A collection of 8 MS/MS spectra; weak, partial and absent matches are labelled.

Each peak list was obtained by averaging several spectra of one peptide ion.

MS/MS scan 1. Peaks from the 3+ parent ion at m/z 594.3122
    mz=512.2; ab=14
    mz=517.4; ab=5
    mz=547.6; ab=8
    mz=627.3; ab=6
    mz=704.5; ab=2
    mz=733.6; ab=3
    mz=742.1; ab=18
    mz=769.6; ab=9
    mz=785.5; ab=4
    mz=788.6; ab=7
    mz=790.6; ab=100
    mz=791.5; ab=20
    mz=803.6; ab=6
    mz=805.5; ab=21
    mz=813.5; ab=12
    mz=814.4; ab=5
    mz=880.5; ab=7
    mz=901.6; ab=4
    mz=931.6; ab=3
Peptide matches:
1. (+144.10)-GPSGSPWYGSDRVK(+144.10) - highly likely
Cleavages seen: 6 of 13 | Stretches of unproven order: S3-P6, S10-K14
Peak identities: 805.5 [y6], 742.1 [y12^2], 790.6 [y13^2], 627.3 [b6], 813.5 [b7], 517.4 [b9^2], 788.6 [y6-NH3], 512.2 [b5-H2O], 814.4 [b7 13C]

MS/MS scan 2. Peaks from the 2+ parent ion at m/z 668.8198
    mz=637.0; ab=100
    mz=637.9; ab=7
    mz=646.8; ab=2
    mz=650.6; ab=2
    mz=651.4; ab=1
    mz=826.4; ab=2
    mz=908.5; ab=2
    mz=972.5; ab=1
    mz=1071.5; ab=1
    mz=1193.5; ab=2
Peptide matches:
1. (+144.10)-GYM(+15.99)FTTTAER - about even
Peak identities: none made

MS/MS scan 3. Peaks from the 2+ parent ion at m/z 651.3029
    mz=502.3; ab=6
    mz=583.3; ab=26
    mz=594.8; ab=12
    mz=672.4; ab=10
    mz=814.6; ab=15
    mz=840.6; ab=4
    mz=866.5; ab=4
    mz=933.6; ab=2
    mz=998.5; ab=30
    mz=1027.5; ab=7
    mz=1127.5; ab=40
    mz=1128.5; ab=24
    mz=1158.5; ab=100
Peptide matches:
1. (+144.10)-LDMSEFMER - highly likely
Cleavages seen: 2 of 8 | Stretches of unproven order: L1-M7
Peak identities: 998.5 [b7], 1127.5 [b8], 1027.5 [y8-NH3], 1128.5 [b8 13C]

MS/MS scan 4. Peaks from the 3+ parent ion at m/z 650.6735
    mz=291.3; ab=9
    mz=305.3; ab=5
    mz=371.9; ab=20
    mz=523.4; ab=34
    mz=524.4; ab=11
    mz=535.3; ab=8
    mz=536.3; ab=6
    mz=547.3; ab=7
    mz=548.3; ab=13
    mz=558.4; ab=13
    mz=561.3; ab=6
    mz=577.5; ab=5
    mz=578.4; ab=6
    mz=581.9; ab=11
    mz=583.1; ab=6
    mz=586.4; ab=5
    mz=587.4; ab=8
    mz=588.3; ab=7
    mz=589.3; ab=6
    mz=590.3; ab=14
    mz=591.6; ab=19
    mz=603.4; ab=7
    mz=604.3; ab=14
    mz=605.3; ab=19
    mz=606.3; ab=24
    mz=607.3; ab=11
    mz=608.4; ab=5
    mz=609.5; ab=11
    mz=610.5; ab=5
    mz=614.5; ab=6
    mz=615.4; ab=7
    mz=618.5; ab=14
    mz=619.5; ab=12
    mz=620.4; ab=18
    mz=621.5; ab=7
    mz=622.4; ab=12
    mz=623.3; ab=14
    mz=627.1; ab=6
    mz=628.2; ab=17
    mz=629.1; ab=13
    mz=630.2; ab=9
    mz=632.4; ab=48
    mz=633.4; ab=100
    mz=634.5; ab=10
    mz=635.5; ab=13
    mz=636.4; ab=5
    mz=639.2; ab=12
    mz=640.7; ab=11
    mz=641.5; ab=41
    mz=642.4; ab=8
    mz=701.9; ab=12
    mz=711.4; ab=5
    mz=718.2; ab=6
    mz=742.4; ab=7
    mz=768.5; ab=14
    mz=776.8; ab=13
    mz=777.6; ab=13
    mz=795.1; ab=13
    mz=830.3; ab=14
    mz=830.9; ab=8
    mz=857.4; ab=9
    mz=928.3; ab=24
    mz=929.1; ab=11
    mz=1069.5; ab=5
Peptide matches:
1. (+144.10)-LLEQDNPDLGYDAAK(+144.10) - highly likely
Cleavages seen: 9 of 14 | Stretches of unproven order: L1-Q4, P7-D8, D12-A13
Peak identities: 291.3 [y1], 548.3 [y4], 711.4 [y5], 768.5 [y6], 547.3 [y9^2], 604.3 [y10^2], 628.2 [b4], 857.4 [b6], 1069.5 [b8], 535.3 [b8^2], 620.4 [b10^2], 701.9 [b11^2], 795.1 [b13^2], 830.3 [b14^2]

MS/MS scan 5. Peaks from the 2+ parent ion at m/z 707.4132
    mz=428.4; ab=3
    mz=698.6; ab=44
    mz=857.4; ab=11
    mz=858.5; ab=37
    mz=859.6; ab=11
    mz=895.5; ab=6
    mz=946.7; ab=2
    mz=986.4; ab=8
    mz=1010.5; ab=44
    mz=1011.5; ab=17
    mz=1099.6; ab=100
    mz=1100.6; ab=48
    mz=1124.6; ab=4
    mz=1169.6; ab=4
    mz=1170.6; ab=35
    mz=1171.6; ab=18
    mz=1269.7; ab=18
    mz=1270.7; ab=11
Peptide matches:
1. (+144.10)-VAPGSPLEDIK(+144.10) - almost certain
Cleavages seen: 5 of 10 | Stretches of unproven order: P3-S5, P6-E8, I10-K11
Peak identities: 858.5 [y6], 1099.6 [y9], 1170.6 [y10], 895.5 [b8], 1010.5 [b9], 698.6 [parent-H2O^2], 859.6 [y6 13C], 1011.5 [b9 13C], 1100.6 [y9 13C], 1171.6 [y10 13C]

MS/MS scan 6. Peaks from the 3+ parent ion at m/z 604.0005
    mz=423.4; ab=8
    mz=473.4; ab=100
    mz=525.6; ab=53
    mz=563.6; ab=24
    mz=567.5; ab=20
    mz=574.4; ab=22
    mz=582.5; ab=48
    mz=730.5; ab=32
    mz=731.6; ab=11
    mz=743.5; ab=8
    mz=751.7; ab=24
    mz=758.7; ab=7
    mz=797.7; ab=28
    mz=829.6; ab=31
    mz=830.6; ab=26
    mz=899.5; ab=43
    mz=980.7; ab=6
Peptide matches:
1. (+144.10)-DGSVLM(+15.99)SISLDQLK(+144.10) - about even
Peak identities: 525.6 [b9^2], 582.5 [b10^2], 743.5 [y5-NH3], 473.4 [b8-H2O^2], 751.7 [b13-H2O^2]

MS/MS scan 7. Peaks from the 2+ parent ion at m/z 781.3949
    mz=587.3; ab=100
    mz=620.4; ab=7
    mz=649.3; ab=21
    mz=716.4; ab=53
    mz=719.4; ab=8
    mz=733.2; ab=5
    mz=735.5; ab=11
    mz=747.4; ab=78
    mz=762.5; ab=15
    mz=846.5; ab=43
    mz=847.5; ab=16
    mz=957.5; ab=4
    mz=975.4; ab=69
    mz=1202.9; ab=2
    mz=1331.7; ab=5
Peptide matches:
1. (+144.10)-SGETEVVEPSEVR - highly likely
Cleavages seen: 3 of 12 | Stretches of unproven order: S1-V6, P9-R13
Peak identities: 587.3 [y5], 716.4 [y6], 747.4 [b6], 846.5 [b7], 975.4 [b8], 957.5 [b8-H2O], 620.4 [a5], 719.4 [a6], 847.5 [b7 13C]

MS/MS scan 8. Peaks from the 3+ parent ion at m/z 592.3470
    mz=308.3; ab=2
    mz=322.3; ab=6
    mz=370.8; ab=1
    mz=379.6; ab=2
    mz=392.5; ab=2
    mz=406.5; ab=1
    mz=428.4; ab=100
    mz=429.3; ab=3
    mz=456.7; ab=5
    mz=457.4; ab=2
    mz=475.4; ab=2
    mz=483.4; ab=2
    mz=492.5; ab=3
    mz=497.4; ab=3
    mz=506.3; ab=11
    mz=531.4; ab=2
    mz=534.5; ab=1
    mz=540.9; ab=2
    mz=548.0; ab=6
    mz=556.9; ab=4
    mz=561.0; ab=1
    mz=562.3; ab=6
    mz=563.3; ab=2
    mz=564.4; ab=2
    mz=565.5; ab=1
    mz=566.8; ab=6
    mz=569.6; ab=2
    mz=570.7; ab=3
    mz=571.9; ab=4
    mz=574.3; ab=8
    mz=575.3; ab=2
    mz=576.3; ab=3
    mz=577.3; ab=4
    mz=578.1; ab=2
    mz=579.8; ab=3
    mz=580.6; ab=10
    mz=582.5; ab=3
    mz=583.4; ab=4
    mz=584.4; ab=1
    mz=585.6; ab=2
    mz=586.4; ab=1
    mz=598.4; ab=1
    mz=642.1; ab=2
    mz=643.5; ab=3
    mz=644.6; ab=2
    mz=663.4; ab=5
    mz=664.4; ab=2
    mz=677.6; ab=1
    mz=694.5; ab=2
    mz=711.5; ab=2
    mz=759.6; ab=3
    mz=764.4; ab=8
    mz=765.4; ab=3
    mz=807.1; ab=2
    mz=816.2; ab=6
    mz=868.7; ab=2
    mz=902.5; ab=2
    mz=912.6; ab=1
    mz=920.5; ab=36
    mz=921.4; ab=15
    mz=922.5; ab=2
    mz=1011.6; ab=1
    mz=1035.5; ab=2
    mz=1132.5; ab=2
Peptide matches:
1. (+144.10)-LK(+144.10)LPN(+0.98)GVTTSAQTR - almost certain
Cleavages seen: 7 of 13 | Stretches of unproven order: K2-L3, G6-V7, S10-R14
Peak identities: 562.3 [y5], 663.4 [y6], 764.4 [y7], 920.5 [y9], 1035.5 [y10], 1132.5 [y11], 566.8 [y11^2], 759.6 [y13^2], 643.5 [b3], 322.3 [b3^2], 428.4 [b5^2], 506.3 [b7^2], 556.9 [b8^2], 497.4 [b7-H2O^2], 563.3 [y5 13C], 644.6 [b3 13C], 664.4 [y6 13C], 765.4 [y7 13C], 921.4 [y9 13C]

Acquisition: The sample is from Arabidopsis thaliana. Dissociation method: CID. Fragment masses are of low resolution, good to about 0.5 m/z.